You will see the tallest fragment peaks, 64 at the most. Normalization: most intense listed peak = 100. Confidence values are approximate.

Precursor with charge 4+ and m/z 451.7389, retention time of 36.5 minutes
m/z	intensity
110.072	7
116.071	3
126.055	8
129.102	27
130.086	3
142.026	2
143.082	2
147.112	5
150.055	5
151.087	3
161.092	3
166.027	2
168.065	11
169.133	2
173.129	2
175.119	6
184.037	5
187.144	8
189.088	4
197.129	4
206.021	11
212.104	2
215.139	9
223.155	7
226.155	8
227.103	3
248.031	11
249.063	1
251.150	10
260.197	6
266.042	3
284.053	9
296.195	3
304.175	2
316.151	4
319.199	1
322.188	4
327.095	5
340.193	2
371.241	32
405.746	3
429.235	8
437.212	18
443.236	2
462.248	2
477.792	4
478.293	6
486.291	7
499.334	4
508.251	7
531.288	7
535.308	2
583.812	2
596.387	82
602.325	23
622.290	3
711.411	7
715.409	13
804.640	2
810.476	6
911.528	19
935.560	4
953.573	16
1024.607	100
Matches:
1. HLADANNDPNKKPELK - very strong, 99%
Modifications: none; Calculated mass: 1802.9275 Da; Mass error: -0.6 ppm; Intensity explained: 27%; Bonds covered: 9 of 15; Neutral mass: 1802.926 Da; Order not shown by the fragments: H1-L2, N7-D8, P9-K12, P13-E14
Fragment annotation:
371.241  int. NKK
129.102  y1-H2O
437.212  b4
953.573  y8
251.150  b2
110.072  imm. H
486.291  y4
223.155  a2
508.251  b5
260.197  y2
147.112  y1
935.560  y8-H2O
322.188  b3
130.086  y1-NH3
622.290  b6
304.175  b3-H2O

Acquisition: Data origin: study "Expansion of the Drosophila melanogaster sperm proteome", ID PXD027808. Sample origin: Drosophila melanogaster. The sample: strain: w1118; material: sperm from seminal vesicles; time: 7 days old; medium: cornmeal medium. Proteolytic enzyme: trypsin. Spectra were acquired on Q Exactive.